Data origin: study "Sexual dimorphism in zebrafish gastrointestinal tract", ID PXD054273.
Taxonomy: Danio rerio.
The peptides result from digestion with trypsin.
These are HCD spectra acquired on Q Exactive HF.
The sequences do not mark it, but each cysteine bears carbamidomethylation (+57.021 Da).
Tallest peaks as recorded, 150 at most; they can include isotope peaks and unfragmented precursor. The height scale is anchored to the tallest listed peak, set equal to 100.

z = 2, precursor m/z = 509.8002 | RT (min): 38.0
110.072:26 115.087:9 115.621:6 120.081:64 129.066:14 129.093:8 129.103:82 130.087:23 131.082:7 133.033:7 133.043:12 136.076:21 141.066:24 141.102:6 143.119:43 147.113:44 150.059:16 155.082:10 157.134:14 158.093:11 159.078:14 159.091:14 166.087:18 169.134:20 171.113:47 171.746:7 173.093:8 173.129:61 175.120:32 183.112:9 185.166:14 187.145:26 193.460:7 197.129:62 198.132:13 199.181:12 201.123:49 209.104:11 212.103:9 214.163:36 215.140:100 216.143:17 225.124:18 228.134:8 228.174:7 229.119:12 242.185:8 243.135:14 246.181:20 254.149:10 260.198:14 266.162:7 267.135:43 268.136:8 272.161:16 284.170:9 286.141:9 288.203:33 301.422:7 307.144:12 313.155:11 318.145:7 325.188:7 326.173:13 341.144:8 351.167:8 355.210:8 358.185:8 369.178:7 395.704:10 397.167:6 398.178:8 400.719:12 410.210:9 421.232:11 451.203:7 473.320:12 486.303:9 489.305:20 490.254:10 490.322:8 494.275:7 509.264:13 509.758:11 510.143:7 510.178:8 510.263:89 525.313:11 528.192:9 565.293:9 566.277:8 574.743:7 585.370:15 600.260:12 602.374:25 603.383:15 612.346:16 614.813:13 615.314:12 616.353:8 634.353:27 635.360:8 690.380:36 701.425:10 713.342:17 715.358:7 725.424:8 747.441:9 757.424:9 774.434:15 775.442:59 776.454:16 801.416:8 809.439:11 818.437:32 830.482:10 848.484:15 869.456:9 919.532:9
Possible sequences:
- VATLGIW(diox)VK (prob. 85%)
- something unlisted (prob. 15%)
Modified residues: dioxidation on W7
Molecular formula: C48H79N11O13
Precursor error: -0.0 ppm
Matched intensity: 18%
Bonds covered: 6 of 8
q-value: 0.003
Order not fixed by the main ion series: G5-W7
Annotation: [(129.10, "y1-H2O"), (130.09, "y1-NH3"), (143.12, "a2"), (147.11, "y1"), (159.09, "W immonium"), (171.11, "b2"), (246.18, "y2"), (254.15, "b3-H2O"), (272.16, "b3"), (634.35, "y5"), (635.36, "y5 M+1"), (747.44, "y6"), (830.48, "y7-H2O"), (848.48, "y7"), (919.53, "y8")]